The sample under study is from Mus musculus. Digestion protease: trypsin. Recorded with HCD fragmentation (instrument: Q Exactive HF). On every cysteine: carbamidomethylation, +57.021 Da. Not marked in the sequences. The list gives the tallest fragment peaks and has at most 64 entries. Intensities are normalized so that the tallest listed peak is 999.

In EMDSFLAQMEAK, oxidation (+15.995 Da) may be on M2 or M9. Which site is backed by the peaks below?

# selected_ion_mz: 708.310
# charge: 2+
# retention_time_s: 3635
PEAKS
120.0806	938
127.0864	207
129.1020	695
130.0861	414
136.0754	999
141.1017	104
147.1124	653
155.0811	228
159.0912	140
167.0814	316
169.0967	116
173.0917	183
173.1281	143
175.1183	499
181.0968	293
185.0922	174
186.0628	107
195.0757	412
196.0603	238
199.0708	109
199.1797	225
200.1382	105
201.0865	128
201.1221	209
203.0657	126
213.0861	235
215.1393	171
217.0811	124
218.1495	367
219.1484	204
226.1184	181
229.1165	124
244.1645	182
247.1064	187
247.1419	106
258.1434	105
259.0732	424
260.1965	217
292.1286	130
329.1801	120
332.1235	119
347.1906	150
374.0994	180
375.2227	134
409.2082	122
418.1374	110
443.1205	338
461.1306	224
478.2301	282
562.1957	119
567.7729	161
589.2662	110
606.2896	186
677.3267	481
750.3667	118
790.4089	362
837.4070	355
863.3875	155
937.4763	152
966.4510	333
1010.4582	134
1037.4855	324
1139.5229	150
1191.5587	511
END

The ion evidence from y4+ at 478.2301, y6+ at 677.3267 and y7+ at 790.4089 matches a modified M2 and not a modification on M9. M2 is the modified position, so the peptide reads EM[+15.9949]DSFLAQMEAK.

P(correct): 99%
Fragment ions: immonium F at 120.0806, y1-H2O+ at 129.1020, y1-NH3+ at 130.0861, y1+ at 147.1124, y2-H2O+ at 200.1382, y2-NH3+ at 201.1221, b2-CH4SO+ at 213.0861, y2+ at 218.1495, b2-H2O+ at 259.0732, y3-H2O+ at 329.1801, MEA internal at 332.1235, y3+ at 347.1906, b3-H2O+ at 374.0994, b4-H2O+ at 461.1306, y4+ at 478.2301, y5-NH3+ at 589.2662, y5+ at 606.2896, y6+ at 677.3267, y7+ at 790.4089, y8+ at 937.4763, y10+ at 1139.5229